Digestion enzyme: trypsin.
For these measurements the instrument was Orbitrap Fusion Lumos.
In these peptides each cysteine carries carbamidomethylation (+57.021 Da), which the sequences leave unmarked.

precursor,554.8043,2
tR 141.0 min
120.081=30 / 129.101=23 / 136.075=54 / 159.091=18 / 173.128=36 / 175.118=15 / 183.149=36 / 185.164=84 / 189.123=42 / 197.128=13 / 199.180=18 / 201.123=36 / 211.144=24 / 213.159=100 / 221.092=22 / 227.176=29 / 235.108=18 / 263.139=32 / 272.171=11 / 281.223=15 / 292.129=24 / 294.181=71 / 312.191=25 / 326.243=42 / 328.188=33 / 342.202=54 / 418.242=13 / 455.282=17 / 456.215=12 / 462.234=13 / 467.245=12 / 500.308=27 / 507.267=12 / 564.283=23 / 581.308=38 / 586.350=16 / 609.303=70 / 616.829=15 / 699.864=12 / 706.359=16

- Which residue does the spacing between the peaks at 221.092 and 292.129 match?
  Observed difference: 71.037. Matching residue: alanine (A). Residue mass: 71.037.

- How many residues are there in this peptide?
  Number of residues: 11.

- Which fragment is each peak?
  120.081,imm(F)
136.075,imm(Y)
189.123,y2
221.092,b2
292.129,b3
294.181,PIT-H2O internal
312.191,PIT internal
500.308,y5
581.308,a6
609.303,b6
706.359,b7

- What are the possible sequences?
  1) YGAFGLPITVA (prob. 0.99)

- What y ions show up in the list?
  y2 and y5.

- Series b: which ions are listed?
  b2, b3, b6 and b7.